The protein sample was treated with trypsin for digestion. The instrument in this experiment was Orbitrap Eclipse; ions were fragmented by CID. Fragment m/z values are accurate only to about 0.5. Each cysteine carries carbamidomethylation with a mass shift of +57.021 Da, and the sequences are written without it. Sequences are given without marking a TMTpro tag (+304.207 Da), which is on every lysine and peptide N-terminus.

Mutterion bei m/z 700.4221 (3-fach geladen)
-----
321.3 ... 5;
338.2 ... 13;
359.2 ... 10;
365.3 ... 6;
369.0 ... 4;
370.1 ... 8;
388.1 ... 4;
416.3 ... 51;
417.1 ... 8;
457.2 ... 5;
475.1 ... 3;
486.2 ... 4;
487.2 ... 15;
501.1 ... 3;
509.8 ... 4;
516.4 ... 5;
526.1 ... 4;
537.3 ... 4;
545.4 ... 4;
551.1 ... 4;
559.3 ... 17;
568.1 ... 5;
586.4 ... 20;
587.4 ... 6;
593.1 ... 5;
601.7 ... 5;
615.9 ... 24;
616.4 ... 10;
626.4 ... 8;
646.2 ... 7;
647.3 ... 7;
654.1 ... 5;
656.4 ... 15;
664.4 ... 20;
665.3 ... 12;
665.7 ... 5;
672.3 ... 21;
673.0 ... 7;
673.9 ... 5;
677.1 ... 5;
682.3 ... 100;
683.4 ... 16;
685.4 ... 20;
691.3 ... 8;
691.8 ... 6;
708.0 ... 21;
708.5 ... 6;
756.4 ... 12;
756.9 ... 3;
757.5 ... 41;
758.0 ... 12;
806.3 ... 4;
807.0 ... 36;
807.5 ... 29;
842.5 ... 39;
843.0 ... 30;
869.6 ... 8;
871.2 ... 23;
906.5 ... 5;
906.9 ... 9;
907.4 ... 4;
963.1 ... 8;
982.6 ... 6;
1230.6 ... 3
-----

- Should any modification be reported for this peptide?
  Modifications to report: none.

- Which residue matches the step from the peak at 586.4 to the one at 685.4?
  Gap: 99.0 | Match: valine (V) | Residue mass: 99.1

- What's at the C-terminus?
  Arginine (R).

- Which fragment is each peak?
  y3 +ALR 359.2
y4 +G 416.3
y5 +A 487.2
y6 +V 586.4
y7 +V 685.4
y8 +A 756.4
y9 +I 869.6
y10 +L 982.6
b9^2+ 559.3
b10 +L 1230.6
b10^2+ 615.9
b12^2+ +IA 708.0
b13^2+ +V 757.5
b14^2+ +V 807.0
b15^2+ +A 842.5
b16^2+ +G 871.2
b17^2+ +A 906.9
b18^2+ +L 963.1
b2-H2O 457.2
b5-H2O or b11^2+ 672.3
y6 iso1 587.4

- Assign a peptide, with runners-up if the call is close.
  AVGGTVNDVLIAVVAGALR (prob. 0.99)